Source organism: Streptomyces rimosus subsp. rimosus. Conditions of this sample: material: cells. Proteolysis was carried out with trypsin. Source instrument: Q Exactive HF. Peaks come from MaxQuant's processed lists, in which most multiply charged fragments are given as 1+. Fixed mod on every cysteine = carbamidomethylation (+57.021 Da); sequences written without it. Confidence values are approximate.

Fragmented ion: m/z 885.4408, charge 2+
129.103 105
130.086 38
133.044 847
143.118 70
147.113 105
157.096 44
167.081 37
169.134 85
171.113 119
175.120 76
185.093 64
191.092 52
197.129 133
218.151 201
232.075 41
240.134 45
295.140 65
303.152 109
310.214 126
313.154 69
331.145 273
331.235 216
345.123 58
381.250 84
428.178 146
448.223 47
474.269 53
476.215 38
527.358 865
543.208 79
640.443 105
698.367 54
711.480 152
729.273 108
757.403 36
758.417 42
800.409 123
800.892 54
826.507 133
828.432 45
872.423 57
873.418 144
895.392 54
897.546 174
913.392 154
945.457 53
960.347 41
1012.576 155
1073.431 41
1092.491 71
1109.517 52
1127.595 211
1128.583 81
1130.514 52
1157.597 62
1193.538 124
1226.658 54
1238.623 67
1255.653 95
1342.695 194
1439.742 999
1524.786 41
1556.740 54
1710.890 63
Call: VACPSQDDADALPVIAK (confident, 99%)
Modified residues: only the fixed ones; Monoisotopic mass: 1768.8666 Da; Error: +0.3 ppm; Matched intensity: 76%; Bonds covered: 14 of 16; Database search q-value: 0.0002; Protein: 4-hydroxy-3-methylbut-2-en-1-yl diphosphate synthase (flavodoxin) (ispG1, A0ABY3YV67); Protein positions: 64-80; Neutral mass: 1768.867 Da; Order not fixed by the main ion series: V1-A2, P13-V14
Fragment ions: 129.10 (y1-H2O), 130.09 (y1-NH3), 133.04 (imm C(cam)), 143.12 (a2), 147.11 (y1), 157.10 (internal-PS-CO), 167.08 (internal-PS-H2O), 169.13 (internal-PV-CO), 171.11 (b2), 185.09 (internal-PS), 197.13 (internal-PV), 218.15 (y2), 232.08 (internal-AC), 295.14 (internal-PSQ-H2O), 303.15 (a3), 310.21 (internal-LPV), 313.15 (internal-PSQ), 331.15 (b3), 331.24 (y3), 345.12 (internal-CPS), 381.25 (internal-ALPV), 428.18 (internal-PSQD), 527.36 (y5), 543.21 (internal-PSQDD), 640.44 (y6), 711.48 (y7), 826.51 (y8), 897.55 (y9), 1012.58 (y10), 1127.60 (y11), 1238.62 (y12-NH3), 1255.65 (y12), 1342.70 (y13), 1439.74 (y14)